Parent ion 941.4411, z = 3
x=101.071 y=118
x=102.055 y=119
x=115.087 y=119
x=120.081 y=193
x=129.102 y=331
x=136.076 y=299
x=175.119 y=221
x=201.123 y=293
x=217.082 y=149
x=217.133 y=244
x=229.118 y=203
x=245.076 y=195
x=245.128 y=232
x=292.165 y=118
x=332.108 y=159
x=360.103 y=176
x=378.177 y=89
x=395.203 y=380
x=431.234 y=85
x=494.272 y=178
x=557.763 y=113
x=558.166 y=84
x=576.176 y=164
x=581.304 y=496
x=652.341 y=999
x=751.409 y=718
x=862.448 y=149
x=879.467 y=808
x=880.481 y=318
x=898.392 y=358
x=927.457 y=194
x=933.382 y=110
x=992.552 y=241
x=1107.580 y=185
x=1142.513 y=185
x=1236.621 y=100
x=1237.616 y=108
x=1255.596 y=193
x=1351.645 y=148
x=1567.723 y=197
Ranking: {"YKFEESNPFISEDEDIQVASVGYR": "99%"}
Mods: none; Formula: C126H184N30O44; Source protein: Eukaryotic translation initiation factor 3 subunit D-1 (eIF3d1, Q9VCK0); Position in protein: 343-366; Species: Drosophila melanogaster; Neutral mass: 2821.301 Da; Order not shown by the fragments: Y1-K2, F3-N7, P8-F9, S11-E12, G22-Y23
Peaks accounted for: 175.119 [y(1)]; 395.203 [y(3)]; 494.272 [y(4)]; 581.304 [y(5)]; 652.341 [y(6)]; 751.409 [y(7)]; 879.467 [y(8)]; 992.552 [y(9)]; 1107.580 [y(10)]; 1236.621 [y(11)]; 1351.645 [y(12)]; 1567.723 [y(14)]; 292.165 [b(2)]; 898.392 [b(7)]; 1142.513 [b(9)]; 1255.596 [b(10)]; 378.177 [y(3)-NH3]; 862.448 [y(8)-NH3]; 431.234 [y(8)-H2O²⁺]; 201.123 [int. IS]; 217.082 [int. ES]; 217.133 [int. PF-CO]; 229.118 [int. DI]; 245.076 [int. ED]; 245.128 [int. PF]; 332.108 [int. SED]; 360.103 [int. DED]; 101.071 [imm(Q)]; 102.055 [imm(E)]; 120.081 [imm(F)]; 136.076 [imm(Y)]; 1237.616 [y(11) iso1]

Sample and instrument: Sample source (organism): Drosophila melanogaster. Digestion of the proteins employed trypsin. Mass spectrometer Q Exactive, fragmentation HCD.